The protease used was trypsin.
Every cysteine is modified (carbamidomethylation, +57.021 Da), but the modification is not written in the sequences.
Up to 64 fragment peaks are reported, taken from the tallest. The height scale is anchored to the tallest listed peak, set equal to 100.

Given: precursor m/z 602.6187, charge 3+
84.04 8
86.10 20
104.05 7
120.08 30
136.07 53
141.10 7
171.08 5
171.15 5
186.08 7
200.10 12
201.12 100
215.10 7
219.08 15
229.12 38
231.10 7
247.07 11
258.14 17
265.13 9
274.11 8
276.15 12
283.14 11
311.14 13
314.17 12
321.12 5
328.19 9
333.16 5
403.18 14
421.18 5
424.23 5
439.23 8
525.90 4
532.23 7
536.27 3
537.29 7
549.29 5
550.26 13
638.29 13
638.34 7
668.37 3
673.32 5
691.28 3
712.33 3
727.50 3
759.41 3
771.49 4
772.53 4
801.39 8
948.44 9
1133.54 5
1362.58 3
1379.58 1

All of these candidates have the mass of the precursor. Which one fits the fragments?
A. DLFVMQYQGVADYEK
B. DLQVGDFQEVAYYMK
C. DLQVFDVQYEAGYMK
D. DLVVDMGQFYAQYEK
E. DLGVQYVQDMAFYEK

Option D, DLVVDMGQFYAQYEK. Matches among the b and y ions: 3 for A, 1 for B, 1 for C, 10 for D and 3 for E.

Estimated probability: 0.99
Fragment annotation: Imm-E-H2O (84.04), Imm-L/I (86.10), Imm-M (104.05), Imm-F (120.08), internal GQ (186.08), internal AQ (200.10), a2 (201.12), internal VD (215.10), internal DM-CO (219.08), b2 (229.12), internal DM (247.07), y2-H2O (258.14), y2 (276.15), y5-NH3++ (311.14), internal VVD (314.17), b3 (328.19), internal GQF (333.16), y3 (439.23), y4-H2O (549.29), y4-NH3 (550.26), y5 (638.29), b6 (673.32), b7-H2O (712.33), y6 (801.39), y7 (948.44), y9 (1133.54), y11-NH3 (1362.58), y11 (1379.58)